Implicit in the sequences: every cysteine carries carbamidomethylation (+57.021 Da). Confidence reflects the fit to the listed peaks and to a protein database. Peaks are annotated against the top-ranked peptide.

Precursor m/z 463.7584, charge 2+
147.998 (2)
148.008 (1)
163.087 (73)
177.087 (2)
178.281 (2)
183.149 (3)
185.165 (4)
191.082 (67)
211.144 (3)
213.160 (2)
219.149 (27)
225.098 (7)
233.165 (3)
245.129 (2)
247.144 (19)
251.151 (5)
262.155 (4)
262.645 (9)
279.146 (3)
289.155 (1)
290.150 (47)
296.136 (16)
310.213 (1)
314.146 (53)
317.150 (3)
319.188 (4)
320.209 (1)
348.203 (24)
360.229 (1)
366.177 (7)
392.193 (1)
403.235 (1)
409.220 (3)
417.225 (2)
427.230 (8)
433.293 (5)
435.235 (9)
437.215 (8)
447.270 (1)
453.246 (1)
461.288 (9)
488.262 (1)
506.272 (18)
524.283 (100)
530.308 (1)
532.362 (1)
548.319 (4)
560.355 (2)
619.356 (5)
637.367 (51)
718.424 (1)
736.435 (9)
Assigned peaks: 163.087 a1 | 177.087 y2 | 183.149 internal-IP-CO | 185.165 internal-VI-CO | 191.082 b1 | 211.144 internal-IP | 213.160 internal-VI | 225.098 internal-HS | 251.151 internal-LH | 262.155 a2 | 262.645 y5++ | 290.150 b2 | 296.136 y3-H2O | 310.213 internal-VIP | 314.146 y3 | 319.188 y6++ | 348.203 internal-PLH | 403.235 b3 | 409.220 y4-H2O | 427.230 y4 | 435.235 internal-PLHS | 461.288 internal-IPLH | 506.272 y5-H2O | 524.283 y5 | 619.356 y6-H2O | 637.367 y6 | 718.424 y7-H2O | 736.435 y7
Call: [Carbamyl]-FVIPLHSA
Probability correct: 0.90
Other candidates: nothing close
Formula: C44H67N11O11
Calculated mass: 925.5022 Da
Error: +0.1 ppm
Cleavages seen: 6 of 7
Residues whose order the peaks leave open: S7-A8

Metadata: The study's record names Homo sapiens and Mus musculus. Recorded for this sample: genotype: JMJD5 wild type. Proteins were subjected to digestion with trypsin. MS instrument: Orbitrap Fusion Lumos | fragmentation: HCD.